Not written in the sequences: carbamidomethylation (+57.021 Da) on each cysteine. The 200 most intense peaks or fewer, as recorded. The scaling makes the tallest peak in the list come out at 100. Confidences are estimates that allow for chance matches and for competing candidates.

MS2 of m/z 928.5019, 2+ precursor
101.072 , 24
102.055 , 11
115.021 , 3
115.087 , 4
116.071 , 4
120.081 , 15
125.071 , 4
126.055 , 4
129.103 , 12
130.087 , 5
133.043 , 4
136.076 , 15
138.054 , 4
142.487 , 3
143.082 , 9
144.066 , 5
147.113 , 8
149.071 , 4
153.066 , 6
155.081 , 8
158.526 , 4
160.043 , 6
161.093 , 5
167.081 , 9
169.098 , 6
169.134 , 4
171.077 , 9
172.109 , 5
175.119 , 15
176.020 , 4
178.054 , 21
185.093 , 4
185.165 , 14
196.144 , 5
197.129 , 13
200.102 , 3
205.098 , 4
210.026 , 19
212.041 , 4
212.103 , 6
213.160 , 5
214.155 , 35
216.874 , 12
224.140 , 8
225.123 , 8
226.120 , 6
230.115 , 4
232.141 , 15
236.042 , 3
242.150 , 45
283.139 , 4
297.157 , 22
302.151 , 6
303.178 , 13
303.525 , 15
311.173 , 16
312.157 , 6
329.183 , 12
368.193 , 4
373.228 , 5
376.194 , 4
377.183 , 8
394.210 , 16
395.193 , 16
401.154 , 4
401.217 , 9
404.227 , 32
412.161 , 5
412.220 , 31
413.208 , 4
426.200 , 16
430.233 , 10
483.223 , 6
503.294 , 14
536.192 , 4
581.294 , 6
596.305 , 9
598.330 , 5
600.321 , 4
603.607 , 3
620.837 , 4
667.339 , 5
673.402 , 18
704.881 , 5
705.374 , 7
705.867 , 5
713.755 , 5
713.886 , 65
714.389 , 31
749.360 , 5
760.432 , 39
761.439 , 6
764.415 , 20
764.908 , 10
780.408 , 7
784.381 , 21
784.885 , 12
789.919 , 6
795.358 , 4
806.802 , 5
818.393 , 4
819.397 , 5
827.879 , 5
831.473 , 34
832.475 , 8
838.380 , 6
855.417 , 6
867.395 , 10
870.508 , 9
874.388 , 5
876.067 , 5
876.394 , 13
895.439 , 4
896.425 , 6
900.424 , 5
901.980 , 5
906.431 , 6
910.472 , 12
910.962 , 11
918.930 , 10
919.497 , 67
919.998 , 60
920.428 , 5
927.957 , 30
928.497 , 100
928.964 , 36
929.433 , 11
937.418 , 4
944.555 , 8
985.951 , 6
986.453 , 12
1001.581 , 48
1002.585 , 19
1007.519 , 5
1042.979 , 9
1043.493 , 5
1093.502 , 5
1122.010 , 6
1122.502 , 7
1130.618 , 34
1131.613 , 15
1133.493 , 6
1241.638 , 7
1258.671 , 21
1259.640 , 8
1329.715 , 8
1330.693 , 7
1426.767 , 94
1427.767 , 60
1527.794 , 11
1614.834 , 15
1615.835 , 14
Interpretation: QLSTPAQEGLASGLVTAGR
Match confidence: 0.99
Elemental formula: C78H134N24O28
Theoretical neutral mass: 1854.9799 Da
Precursor error: +5.0 ppm
Intensity explained: 62%
Cleavages seen: 16 of 18
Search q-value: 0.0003
Stretches of unproven order: Q1-L2, G13-L14
Assigned peaks: 175.119 y1 +R | 232.141 y2 +G | 303.178 y3 +A | 404.227 y4 +T | 503.294 y5 +V | 673.402 y7 +GL | 760.432 y8 +S | 831.473 y9 +A | 944.555 y10 +L | 1001.581 y11 +G | 1130.618 y12 +E | 1258.671 y13 +Q | 1329.715 y14 +A | 1426.767 y15 +P | 713.886 y15 2+ | 764.415 y16 2+ +T | 1614.834 y17 +S | 242.150 b2 +QL | 329.183 b3 +S | 430.233 b4 +T | 855.417 b8 | 1241.638 y13-NH3 | 620.837 y13-H2O 2+ | 704.881 y15-H2O 2+ | 705.374 y15-NH3 2+ | 224.140 b2-H2O | 225.123 b2-NH3 | 311.173 b3-H2O | 312.157 b3-NH3 | 412.220 b4-H2O | 413.208 b4-NH3 | 581.294 b6-NH3 | 1007.519 b10-H2O | 101.072 a1 | 214.155 a2 | 919.497 precursor-H2O 2+ | 928.497 precursor 2+ | 169.098 internal PA | 172.109 internal AQ-CO | 185.165 internal LV-CO | 200.102 internal AQ | 212.103 internal TAG-H2O | 213.160 internal LV | 230.115 internal TAG | 297.157 internal PAQ | 426.200 internal PAQE | 483.223 internal PAQEG | 596.305 internal PAQEGL | 102.055 E immonium | 714.389 y15 2+ isotope | 761.439 y8 isotope | 832.475 y9 isotope | 919.998 precursor-H2O 2+ isotope | 1002.585 y11 isotope | 1131.613 y12 isotope | 1427.767 y15 isotope | 1615.835 y17 isotope

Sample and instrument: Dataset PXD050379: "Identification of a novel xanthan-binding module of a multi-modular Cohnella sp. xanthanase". The origin of the sample is Cohnella sp. A xanthan-degrading Cohnella sp. isolate from spoiled food thickener was grown on LB, glucose mineral medium or xanthan mineral medium. Culture supernatant secretomes (three biological replicates per medium) were compared by label-free proteomics to find xanthan-induced enzymes, leading to the xanthanase CspXan9 and its novel CBM66 xanthan-binding module. Experimental condition: strain: 56 VKM B-36720; genome: JAZDQE000000000; material: culture supernatant (secretome); extract: in-gel tryptic digest. Proteins were digested with trypsin. MS instrument: Q Exactive HF | fragmentation: HCD.